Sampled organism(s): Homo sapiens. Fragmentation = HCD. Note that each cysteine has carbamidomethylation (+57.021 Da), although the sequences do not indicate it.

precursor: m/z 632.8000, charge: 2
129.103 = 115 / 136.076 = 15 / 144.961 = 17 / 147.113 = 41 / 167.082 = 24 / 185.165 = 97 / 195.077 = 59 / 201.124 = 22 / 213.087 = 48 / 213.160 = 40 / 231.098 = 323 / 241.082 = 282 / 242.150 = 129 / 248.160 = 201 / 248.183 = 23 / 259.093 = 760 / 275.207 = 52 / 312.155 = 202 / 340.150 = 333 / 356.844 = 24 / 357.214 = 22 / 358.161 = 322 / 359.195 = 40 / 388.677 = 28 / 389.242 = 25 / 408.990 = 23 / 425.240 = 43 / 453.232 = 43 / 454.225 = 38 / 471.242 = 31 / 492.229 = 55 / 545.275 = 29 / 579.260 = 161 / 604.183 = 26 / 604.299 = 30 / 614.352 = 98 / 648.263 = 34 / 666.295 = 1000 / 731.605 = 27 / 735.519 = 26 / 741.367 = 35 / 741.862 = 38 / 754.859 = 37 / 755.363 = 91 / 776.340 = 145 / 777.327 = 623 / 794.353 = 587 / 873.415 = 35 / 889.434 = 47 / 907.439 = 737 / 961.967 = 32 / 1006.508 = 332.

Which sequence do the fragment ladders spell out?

Precursor m/z 632.8000, charge 2+, neutral mass 1263.585 Da.

y ions, from the C-terminus, starting at water plus a proton (19.018):
y1 147.113: +128.095 = K
y2 248.160: +101.047 = T
y4 492.229: +244.069 = a gap that fits D + E, or M(+15.99) + P (order open)
y5 579.260: +87.031 = S
y6 666.295: +87.035 = S
y7 794.353: +128.058 = Q
y8 907.439: +113.086 = L/I
y9 1006.508: +99.069 = V
From the last y ion to the intact peptide (MH+): 258.08 = possibly E + E

The b series goes from the N-terminus, and its starting value is a proton (1.007):
b2 259.093: +258.086 = possibly E + E
b3 358.161: +99.068 = V
b4 471.242: +113.081 = L/I

Reading, N- to C-terminus: (258.086 Da)VLQSS(244.069 Da)TK (unresolved stretches are given as masses). Read L as L or I.

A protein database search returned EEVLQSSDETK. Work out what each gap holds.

EE weighs 258.085, for the gap of 258.086.
DE weighs 244.070, for the gap of 244.069.
Whole peptide: calculated 1263.583 Da, measured 1263.585.

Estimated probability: 99%
Fragment annotation: {"666.295": "y(6)", "259.093": "b(2)", "907.439": "y(8)", "777.327": "y(7)-NH3", "794.353": "y(7)", "340.150": "b(3)-H2O", "1006.508": "y(9)", "231.098": "a(2)", "358.161": "b(3)", "241.082": "b(2)-H2O", "248.160": "y(2)", "579.260": "y(5)", "776.340": "y(7)-H2O", "242.150": "LQ internal", "129.103": "y(1)-H2O", "185.165": "VL-CO internal", "755.363": "b(7)-H2O", "492.229": "y(4)", "889.434": "y(8)-H2O", "453.232": "b(4)-H2O", "147.113": "y(1)", "213.160": "VL internal", "359.195": "y(3)-H2O", "454.225": "y(8)²⁺", "471.242": "b(4)", "388.677": "y(7)-H2O²⁺"}